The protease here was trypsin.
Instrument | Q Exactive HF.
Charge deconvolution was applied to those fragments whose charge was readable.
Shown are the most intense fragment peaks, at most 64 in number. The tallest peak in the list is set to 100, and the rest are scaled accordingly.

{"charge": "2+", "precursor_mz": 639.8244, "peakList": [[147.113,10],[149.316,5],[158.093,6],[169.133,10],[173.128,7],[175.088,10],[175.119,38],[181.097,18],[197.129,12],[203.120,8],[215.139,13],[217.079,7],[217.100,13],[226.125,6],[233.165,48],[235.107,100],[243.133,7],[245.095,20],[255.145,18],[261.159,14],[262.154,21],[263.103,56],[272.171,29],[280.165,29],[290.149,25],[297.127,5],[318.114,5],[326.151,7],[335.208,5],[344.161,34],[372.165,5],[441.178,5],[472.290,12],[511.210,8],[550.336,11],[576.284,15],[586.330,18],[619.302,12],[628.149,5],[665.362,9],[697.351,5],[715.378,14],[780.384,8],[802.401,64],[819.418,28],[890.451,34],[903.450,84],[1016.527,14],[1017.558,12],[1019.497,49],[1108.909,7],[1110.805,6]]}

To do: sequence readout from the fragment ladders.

The precursor at m/z 639.8244 with charge 2+ has a neutral mass of 1277.634 Da.

From a start of water plus a proton (19.018), the y ions read from the C-terminal end:
y1 175.119: +156.101 = R
y2 272.171: +97.052 = P
y4 472.290: +200.119 = possibly L/I + S, or T + V (order not shown)
y5 586.330: +114.040 = N
y6 715.378: +129.048 = E
y7 802.401: +87.023 = S
y8 903.450: +101.049 = T
y9 1016.527: +113.077 = L/I
From the end of the y ladder to the whole peptide (MH+): 262.11 = possibly D + F, or V + Y (order not shown)

Together the steps give [gap 262.11]LTSEN[gap 200.119]PR, with each open stretch written as its mass. Each L may be isoleucine.

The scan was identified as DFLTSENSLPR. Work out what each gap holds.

262.11 = DF (calculated 262.095)
200.119 = SL (calculated 200.116)
The peptide's calculated mass is 1277.625 Da.

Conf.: 90%
Explained peaks: y1 +R 175.119, y2 +P 272.171, y4 +SL 472.290, y5 +N 586.330, y6 +E 715.378, y7 +S 802.401, y8 +T 903.450, y9 +L 1016.527, b2 +DF 263.103, y1-NH3 158.093, y2-NH3 255.145, b2-H2O 245.095, a2 235.107, int(LT-H2O) 197.129, int(LT) 215.139, int(FL-CO) 233.165, int(FL) 261.159